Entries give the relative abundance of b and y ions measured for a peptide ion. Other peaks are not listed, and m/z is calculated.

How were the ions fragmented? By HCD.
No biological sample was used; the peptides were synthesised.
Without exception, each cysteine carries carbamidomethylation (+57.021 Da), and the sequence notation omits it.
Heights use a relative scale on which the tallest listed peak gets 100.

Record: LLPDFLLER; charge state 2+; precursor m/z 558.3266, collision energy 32
175.119/7% (y1)
227.175/15% (b2)
304.162/5% (y2)
417.246/16% (y3)
445.243/94% (y7++)
501.785/2% (y8++)
530.330/15% (y4)
586.324/2% (b5)
677.398/50% (y5)
792.425/39% (y6)
889.478/100% (y7)

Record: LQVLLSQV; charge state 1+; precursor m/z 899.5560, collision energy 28
242.150/47% (b2)
246.145/11% (y2)
333.177/14% (y3)
341.218/100% (b3)
446.261/10% (y4)
454.302/81% (b4)
559.345/10% (y5)
567.386/35% (b5)
654.419/13% (b6)
658.413/7% (y6)
782.477/8% (b7)

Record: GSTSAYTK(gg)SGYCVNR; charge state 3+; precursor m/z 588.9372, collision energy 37
145.061/7% (b2)
175.119/13% (y1)
289.162/13% (y2)
388.230/14% (y3)
548.261/42% (y4)
549.261/14% (y8++)
599.785/5% (y9++)
668.289/2% (b7)
681.317/1% (y10++)
711.324/17% (y5)
768.346/57% (y6)
855.378/100% (y7)
1097.516/17% (y8)
1198.563/13% (y9)
1361.627/3% (y10)

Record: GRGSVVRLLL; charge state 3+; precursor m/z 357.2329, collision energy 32
132.102/20% (y1)
214.130/3% (b2)
245.186/2% (y2)
271.151/2% (b3)
356.714/100% (b7++)
358.183/9% (b4)
413.256/20% (b8++)
457.252/15% (b5)
469.798/5% (b9++)
514.371/11% (y4)
556.320/11% (b6)
613.440/14% (y5)

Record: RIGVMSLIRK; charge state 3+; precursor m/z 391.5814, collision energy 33
147.113/17% (y1)
208.653/1% (y3++)
265.195/4% (y4++)
270.192/4% (b2)
303.214/7% (y2)
308.711/4% (y5++)
327.214/43% (b3)
374.231/3% (y6++)
416.298/35% (y3)
426.282/100% (b4)
557.323/22% (b5)
616.414/76% (y5)
644.355/16% (b6)
747.455/14% (y6)
757.439/2% (b7)

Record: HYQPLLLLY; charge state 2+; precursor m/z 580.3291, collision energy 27
182.081/21% (y1)
263.624/2% (b4++)
295.165/24% (y2)
301.130/2% (b2)
320.166/10% (b5++)
376.708/17% (b6++)
408.249/1% (y3)
429.188/11% (b3)
433.250/5% (b7++)
639.325/18% (b5)
752.409/73% (b6)
865.493/100% (b7)
978.577/17% (b8)

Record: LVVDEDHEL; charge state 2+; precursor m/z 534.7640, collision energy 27
213.160/37% (b2)
312.228/4% (b3)
398.203/4% (y3)
428.688/3% (y7++)
478.222/3% (y8++)
513.230/5% (y4)
642.273/7% (y5)
757.300/27% (y6)
856.368/100% (y7)
955.437/13% (y8)

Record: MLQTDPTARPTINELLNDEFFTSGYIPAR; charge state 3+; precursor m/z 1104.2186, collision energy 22
175.119/4% (y1)
245.132/4% (b2)
343.209/100% (y3)
373.190/9% (b3)
456.293/23% (y4)
474.238/4% (b4)
589.265/19% (b5)
619.356/5% (y5)
676.378/19% (y6)
763.410/18% (y7)
784.891/11% (b14++)
815.399/2% (y14++)
841.433/16% (b15++)
864.457/23% (y8)
897.975/12% (b16++)
954.996/7% (b17++)
1011.526/23% (y9)
1012.510/16% (b18++)
1014.504/5% (b9)
1077.031/14% (b19++)
1149.076/2% (y20++)
1150.565/12% (b20++)
1158.594/16% (y10)
1224.099/9% (b21++)
1274.623/7% (b22++)
1287.637/7% (y11)
1318.139/4% (b23++)
1325.688/4% (b12)
1346.650/2% (b24++)
1361.695/21% (y24++)
1402.664/7% (y12)
1419.209/5% (y25++)
1428.181/9% (b25++)
1469.733/7% (y26++)
1484.724/21% (b26++)
1516.707/12% (y13)
1533.762/4% (y27++)
1629.791/4% (y14)
1794.942/2% (b16)